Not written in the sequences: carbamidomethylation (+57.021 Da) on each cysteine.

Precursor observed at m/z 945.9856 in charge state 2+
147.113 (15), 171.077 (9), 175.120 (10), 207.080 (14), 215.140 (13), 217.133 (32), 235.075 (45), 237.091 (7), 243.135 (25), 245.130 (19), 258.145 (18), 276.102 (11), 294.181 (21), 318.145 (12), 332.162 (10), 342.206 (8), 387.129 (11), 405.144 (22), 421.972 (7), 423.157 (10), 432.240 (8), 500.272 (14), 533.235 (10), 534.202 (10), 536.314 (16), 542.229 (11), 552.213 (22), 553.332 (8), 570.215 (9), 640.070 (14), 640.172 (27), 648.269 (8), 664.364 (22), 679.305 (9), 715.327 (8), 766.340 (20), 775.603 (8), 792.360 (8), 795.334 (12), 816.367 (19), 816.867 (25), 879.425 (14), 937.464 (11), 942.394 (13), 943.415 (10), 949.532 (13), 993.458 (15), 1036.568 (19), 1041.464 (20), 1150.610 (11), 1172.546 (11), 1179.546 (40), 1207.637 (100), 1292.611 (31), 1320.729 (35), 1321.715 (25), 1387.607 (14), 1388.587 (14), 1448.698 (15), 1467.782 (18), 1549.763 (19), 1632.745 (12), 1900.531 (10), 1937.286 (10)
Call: ELVTGVLWNLSSCDAVK
Chance of being right: 0.99
Alternative assignments: none
Modifications: only the fixed ones
Calculated monoisotopic mass: 1889.9557 Da
Precursor mass error: +0.5 ppm
Matched intensity: 25%
Backbone bonds with an ion: 12 of 16
Protein: Plakophilin-4 (Pkp4, Q68FH0)
Protein's organism: Mus musculus
Precursor neutral mass: 1889.957 Da
Order not shown by the fragments: E1-L2, S12-C13, D14-V16
Peak assignments:
147.113 15 y1
171.077 9 ?
175.120 10 ?
207.080 14 ?
215.140 13 a2
217.133 32 ?
235.075 45 ?
237.091 7 ?
243.135 25 b2
245.130 19 ?
258.145 18 int(VTG)
276.102 11 ?
294.181 21 ?
318.145 12 ?
332.162 10 ?
342.206 8 b3
387.129 11 ?
405.144 22 ?
421.972 7 ?
423.157 10 ?
432.240 8 y4
500.272 14 b5
533.235 10 ?
534.202 10 ?
536.314 16 ?
542.229 11 ?
552.213 22 ?
553.332 8 ?
570.215 9 ?
640.070 14 ?
640.172 27 ?
648.269 8 ?
664.364 22 ?
679.305 9 y6
715.327 8 ?
766.340 20 y7
775.603 8 ?
792.360 8 ?
795.334 12 ?
816.367 19 ?
816.867 25 ?
879.425 14 y8
937.464 11 p-NH3++
942.394 13 ?
943.415 10 ?
949.532 13 ?
993.458 15 y9
1036.568 19 ?
1041.464 20 ?
1150.610 11 ?
1172.546 11 ?
1179.546 40 y10
1207.637 100 ?
1292.611 31 y11
1320.729 35 ?
1321.715 25 ?
1387.607 14 ?
1388.587 14 ?
1448.698 15 y13
1467.782 18 ?
1549.763 19 y14
1632.745 12 ?
1900.531 10 ?
1937.286 10 ?
Another precursor seems to contribute: M(+15.99)SSTFIGNSTAIQELFK, 2+, precursor 945.47. Ions: 235.075: b2, 294.181: y2, 423.157: b4, 664.364: y5, 949.532: y8, 1036.568: y9, 1150.610: y10, 1207.637: y11, 1467.782: y13

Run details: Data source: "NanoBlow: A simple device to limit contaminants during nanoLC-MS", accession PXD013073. Sample from Mus musculus. The sample: material: brain tryptic digest; dose: 100 ng peptide injected. Protease: trypsin. Peptides were fragmented with HCD and the spectra were recorded on Q Exactive.